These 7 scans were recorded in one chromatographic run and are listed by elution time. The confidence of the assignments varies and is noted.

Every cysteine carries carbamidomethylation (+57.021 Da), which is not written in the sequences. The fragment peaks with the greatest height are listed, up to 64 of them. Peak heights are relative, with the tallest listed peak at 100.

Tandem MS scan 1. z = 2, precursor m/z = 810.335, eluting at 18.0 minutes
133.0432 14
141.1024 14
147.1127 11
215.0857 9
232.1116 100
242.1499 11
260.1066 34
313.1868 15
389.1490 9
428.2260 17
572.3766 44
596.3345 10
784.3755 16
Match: CVESAECPCVHSGK
Certainty: 90%
Not ruled out: none
Formula: C63H102N20O24S3; Measured neutral mass: 1618.655 Da
Peak annotations: 232.1116 -> a2; 260.1066 -> b2; 428.2260 -> y4; 784.3755 -> y7; 133.0432 -> a1; 147.1127 -> y1; 389.1490 -> b3

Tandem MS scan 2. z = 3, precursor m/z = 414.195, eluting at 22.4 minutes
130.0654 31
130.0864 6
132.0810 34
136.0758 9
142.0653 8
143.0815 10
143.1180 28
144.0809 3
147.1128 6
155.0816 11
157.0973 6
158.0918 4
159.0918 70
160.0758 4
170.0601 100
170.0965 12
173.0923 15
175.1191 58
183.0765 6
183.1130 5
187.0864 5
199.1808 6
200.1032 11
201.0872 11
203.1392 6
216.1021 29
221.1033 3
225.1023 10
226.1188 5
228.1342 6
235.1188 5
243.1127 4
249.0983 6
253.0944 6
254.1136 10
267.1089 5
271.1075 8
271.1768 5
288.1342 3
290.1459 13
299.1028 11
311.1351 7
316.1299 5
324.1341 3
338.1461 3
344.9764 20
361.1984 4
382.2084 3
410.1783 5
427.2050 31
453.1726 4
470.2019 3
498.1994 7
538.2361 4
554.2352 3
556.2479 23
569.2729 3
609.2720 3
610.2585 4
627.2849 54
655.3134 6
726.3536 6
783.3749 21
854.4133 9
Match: WEAAGVAEHDR
Certainty: 99%
Not ruled out: none
Formula: C53H77N17O18; Measured neutral mass: 1239.563 Da
Peak annotations: 159.0918 -> immonium W; 175.1191 -> y1; 627.2849 -> y5; 427.2050 -> y3; 556.2479 -> y4; 783.3749 -> y7; 290.1459 -> y2; 200.1032 -> AAG internal; 854.4133 -> y8; 726.3536 -> y6; 228.1342 -> AGV internal; 316.1299 -> b2; 410.1783 -> y3-NH3; 610.2585 -> y5-NH3; 538.2361 -> y4-H2O; 453.1726 -> AEHD internal; 158.0918 -> y1-NH3; 288.1342 -> a2; 609.2720 -> y5-H2O; 338.1461 -> AEH internal

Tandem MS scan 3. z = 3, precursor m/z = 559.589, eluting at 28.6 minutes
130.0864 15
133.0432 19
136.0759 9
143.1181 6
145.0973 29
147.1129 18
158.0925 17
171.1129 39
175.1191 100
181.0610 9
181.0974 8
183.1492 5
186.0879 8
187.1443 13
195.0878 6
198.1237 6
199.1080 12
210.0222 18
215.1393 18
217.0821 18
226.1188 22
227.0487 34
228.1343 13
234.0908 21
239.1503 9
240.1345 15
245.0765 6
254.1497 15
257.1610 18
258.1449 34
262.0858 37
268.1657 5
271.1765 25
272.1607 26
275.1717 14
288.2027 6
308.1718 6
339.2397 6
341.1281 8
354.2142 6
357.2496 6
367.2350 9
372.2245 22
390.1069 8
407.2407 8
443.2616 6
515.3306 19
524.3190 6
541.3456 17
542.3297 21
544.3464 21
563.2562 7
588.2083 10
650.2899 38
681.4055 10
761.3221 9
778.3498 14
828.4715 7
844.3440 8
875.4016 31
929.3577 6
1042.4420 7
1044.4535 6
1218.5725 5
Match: TCPTCNDFHGLVQK
Certainty: 90%
Not ruled out: none
Formula: C70H109N21O23S2; Measured neutral mass: 1675.745 Da
Peak annotations: 262.0858 -> b2; 258.1449 -> y2-NH3; 234.0908 -> a2; 544.3464 -> y5; 133.0432 -> immonium C(cam); 147.1129 -> y1; 257.1610 -> y2-H2O; 130.0864 -> y1-NH3; 275.1717 -> y2; 681.4055 -> y6; 341.1281 -> b3-H2O; 828.4715 -> y7

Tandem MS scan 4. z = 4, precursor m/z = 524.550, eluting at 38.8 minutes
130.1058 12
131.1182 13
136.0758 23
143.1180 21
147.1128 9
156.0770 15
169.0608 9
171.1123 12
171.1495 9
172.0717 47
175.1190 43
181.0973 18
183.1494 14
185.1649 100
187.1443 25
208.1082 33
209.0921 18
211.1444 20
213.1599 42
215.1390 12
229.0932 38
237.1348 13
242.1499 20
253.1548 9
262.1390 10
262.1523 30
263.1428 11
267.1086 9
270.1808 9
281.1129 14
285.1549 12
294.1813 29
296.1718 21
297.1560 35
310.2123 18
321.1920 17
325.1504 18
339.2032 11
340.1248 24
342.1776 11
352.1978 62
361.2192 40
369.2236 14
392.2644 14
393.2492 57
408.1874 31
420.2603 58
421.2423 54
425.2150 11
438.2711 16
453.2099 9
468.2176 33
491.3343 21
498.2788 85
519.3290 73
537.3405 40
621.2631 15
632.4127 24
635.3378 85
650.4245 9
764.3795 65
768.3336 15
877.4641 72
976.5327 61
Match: QPLVVLQGNGIVLEHHVSR
Certainty: 99%
Not ruled out: none
Formula: C93H155N29O26; Measured neutral mass: 2094.171 Da
Peak annotations: 185.1649 -> LV-CO internal; 635.3378 -> y5; 498.2788 -> y4; 519.3290 -> b5-H2O; 877.4641 -> y7; 764.3795 -> y6; 976.5327 -> y8; 420.2603 -> b4-H2O; 421.2423 -> b4-NH3; 172.0717 -> GN internal; 175.1190 -> y1; 213.1599 -> LV internal; 537.3405 -> b5; 361.2192 -> y3; 229.0932 -> GNG internal; 208.1082 -> b2-H2O; 262.1523 -> y2; 632.4127 -> b6-H2O; 143.1180 -> GI-CO internal; 242.1499 -> LQ internal; 211.1444 -> PL internal; 310.2123 -> PLV internal; 209.0921 -> b2-NH3; 321.1920 -> b3-H2O; 438.2711 -> b4; 183.1494 -> PL-CO internal; 237.1348 -> HV internal; 285.1549 -> NGI internal; 171.1123 -> GI internal; 342.1776 -> GNGI internal; 339.2032 -> b3; 270.1808 -> GIV internal; 267.1086 -> EH internal; 650.4245 -> b6

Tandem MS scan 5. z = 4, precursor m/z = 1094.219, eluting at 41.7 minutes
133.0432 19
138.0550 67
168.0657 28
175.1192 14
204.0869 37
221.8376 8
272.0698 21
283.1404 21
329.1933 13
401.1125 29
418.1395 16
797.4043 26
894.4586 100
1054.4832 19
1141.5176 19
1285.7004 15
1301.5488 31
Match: QCELLSPCSPNPCEHGGHCESAPGQLAVCSCPPGWQGPR
Certainty: 60%
Not ruled out: anything else (40%)
Measured neutral mass: 4372.847 Da
Peak annotations: 894.4586 -> y8; 1301.5488 -> y11; 401.1125 -> b3-NH3; 797.4043 -> y7; 272.0698 -> b2-NH3; 283.1404 -> PGQ internal; 133.0432 -> immonium C(cam); 1054.4832 -> y9; 1141.5176 -> y10; 418.1395 -> b3; 175.1192 -> y1; 329.1933 -> y3

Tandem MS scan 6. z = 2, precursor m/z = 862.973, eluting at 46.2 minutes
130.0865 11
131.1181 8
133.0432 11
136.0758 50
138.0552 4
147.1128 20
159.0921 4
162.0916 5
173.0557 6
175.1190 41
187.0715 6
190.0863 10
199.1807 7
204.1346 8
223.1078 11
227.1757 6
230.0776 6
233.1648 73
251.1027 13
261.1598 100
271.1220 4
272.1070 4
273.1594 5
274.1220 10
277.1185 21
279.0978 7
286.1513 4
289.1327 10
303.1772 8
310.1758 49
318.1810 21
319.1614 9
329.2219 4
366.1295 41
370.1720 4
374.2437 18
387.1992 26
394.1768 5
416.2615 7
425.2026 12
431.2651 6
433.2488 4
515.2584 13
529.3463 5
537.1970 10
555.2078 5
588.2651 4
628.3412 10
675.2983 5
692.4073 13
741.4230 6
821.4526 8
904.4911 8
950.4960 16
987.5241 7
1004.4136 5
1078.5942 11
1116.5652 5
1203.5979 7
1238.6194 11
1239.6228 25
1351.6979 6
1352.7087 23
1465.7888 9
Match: IFILCKEEYLIQR
Certainty: 99%
Not ruled out: none
Formula: C80H129N19O21S; Measured neutral mass: 1723.931 Da
Peak annotations: 261.1598 -> b2; 233.1648 -> a2; 136.0758 -> immonium Y; 175.1190 -> y1; 374.2437 -> b3; 950.4960 -> y7; 692.4073 -> y5; 1078.5942 -> y8; 1238.6194 -> y9; 133.0432 -> immonium C(cam); 274.1220 -> LC internal; 289.1327 -> CK internal; 821.4526 -> y6; 303.1772 -> y2; 904.4911 -> b7; 416.2615 -> y3; 199.1807 -> IL-CO internal; 227.1757 -> IL internal; 1351.6979 -> y10; 529.3463 -> y4; 286.1513 -> y2-NH3

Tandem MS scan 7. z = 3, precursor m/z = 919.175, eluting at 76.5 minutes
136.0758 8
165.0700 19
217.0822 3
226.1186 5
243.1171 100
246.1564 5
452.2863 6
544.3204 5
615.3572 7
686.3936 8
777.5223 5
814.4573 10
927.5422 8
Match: VPQLLLLLTAGQSEDSYLQAANALAR
Certainty: 90%
Not ruled out: none
Formula: C122H203N33O39; Measured neutral mass: 2754.503 Da
Peak annotations: 814.4573 -> y8; 927.5422 -> y9; 136.0758 -> immonium Y; 686.3936 -> y7; 615.3572 -> y6; 452.2863 -> PQLL internal; 544.3204 -> y5; 777.5223 -> b7; 246.1564 -> y2

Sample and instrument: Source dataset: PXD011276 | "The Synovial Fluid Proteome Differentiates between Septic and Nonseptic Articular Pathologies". The sample derives from Equus caballus. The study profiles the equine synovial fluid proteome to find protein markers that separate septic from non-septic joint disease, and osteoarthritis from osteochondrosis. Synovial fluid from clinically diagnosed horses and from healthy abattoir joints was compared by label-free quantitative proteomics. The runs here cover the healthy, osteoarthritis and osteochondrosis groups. Recorded for this sample: material: synovial fluid; health: osteoarthritis; extract: ProteoMiner low-abundance protein enrichment, on-bead tryptic digest. Enzyme: trypsin. Note that the instrument was Q Exactive.